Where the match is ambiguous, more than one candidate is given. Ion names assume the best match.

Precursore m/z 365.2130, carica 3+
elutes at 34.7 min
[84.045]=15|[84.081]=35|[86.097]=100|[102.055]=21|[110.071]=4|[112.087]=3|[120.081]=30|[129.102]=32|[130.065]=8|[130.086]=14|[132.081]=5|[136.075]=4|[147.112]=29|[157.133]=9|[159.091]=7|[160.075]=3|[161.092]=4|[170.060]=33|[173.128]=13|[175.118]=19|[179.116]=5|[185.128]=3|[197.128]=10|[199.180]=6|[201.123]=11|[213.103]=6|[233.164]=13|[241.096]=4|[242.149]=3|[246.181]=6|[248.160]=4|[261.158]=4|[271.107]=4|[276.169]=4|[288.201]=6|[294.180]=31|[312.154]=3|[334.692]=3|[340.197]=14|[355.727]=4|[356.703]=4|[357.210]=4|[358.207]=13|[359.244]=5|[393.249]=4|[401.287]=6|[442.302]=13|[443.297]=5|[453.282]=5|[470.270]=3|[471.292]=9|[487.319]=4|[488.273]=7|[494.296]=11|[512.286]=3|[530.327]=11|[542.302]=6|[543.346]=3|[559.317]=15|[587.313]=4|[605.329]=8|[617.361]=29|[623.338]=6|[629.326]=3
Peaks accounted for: 147.112 y1, 294.180 y2, 393.249 y3, 197.128 y3 2+, 494.296 y4, 623.338 y5, 358.207 b4, 471.292 b5, 129.102 y1-H2O, 130.086 y1-NH3, 276.169 y2-H2O, 605.329 y5-H2O, 120.081 b3-H2O 2+, 340.197 b4-H2O, 453.282 b5-H2O, 443.297 a5, 84.045 Imm-E-H2O, 84.081 Imm-K-NH3, 86.097 Imm-L/I, 102.055 Imm-E
Rank 1: KAGTLETVFK
Probability correct: 99%
Theoretical neutral mass: 1092.6179 Da
Mass error: -0.7 ppm
Matched intensity: 55%
Bond coverage: 6 of 9
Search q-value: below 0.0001
Order taken from the database: K1-T4

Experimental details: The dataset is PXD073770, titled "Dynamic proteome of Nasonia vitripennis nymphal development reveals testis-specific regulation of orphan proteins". Sample from Nasonia vitripennis. Digestion enzyme: trypsin. The instrument used was Q Exactive HF.